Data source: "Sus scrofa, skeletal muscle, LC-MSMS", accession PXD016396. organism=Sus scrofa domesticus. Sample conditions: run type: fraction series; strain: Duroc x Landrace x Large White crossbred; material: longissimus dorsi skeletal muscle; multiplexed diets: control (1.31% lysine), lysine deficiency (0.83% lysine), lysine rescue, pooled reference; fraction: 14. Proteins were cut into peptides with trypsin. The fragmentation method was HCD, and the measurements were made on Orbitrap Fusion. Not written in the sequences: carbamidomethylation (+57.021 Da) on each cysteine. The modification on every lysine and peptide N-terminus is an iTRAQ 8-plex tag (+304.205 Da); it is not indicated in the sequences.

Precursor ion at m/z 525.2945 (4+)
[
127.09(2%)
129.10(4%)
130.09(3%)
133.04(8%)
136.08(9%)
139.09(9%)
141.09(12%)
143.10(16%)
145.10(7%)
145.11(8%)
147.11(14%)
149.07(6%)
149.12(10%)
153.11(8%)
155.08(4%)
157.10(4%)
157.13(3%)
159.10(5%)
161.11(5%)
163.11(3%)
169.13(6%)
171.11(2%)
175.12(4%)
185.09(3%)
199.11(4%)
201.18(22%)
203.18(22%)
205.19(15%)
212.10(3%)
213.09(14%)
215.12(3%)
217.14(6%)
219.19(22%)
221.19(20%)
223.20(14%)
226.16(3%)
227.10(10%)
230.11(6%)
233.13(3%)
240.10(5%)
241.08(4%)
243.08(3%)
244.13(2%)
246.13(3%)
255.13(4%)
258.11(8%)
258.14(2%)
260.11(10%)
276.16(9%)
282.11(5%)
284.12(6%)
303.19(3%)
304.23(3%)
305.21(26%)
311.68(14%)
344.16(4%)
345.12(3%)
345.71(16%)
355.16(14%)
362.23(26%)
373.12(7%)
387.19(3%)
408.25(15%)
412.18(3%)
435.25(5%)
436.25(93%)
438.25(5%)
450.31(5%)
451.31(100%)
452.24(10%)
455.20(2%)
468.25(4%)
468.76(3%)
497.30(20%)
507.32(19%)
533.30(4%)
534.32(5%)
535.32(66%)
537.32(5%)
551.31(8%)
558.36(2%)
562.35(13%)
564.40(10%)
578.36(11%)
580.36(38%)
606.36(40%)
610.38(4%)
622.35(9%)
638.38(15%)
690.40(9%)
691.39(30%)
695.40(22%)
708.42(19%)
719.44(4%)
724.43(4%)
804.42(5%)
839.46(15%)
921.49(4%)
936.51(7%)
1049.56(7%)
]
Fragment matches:
451.31 y(1)
226.16 y(1) 2+
564.40 y(2)
724.43 y(3)
839.46 y(4)
936.51 y(5)
468.76 y(5) 2+
362.23 b(1)
638.38 b(3)
695.40 b(4)
921.49 b(6)
1049.56 b(7)
497.30 a(2)
610.38 a(3)
284.12 int GPE
355.16 int PEQ
373.12 int PDC
412.18 int GPEQ
133.04 imm C(cam)
136.08 imm Y
Proposed peptides: {"GYLGPEQLPDCLK": 0.90}
Monoisotopic mass: 2097.1390 Da
Precursor error: +4.7 ppm
Bonds covered: 10 of 12
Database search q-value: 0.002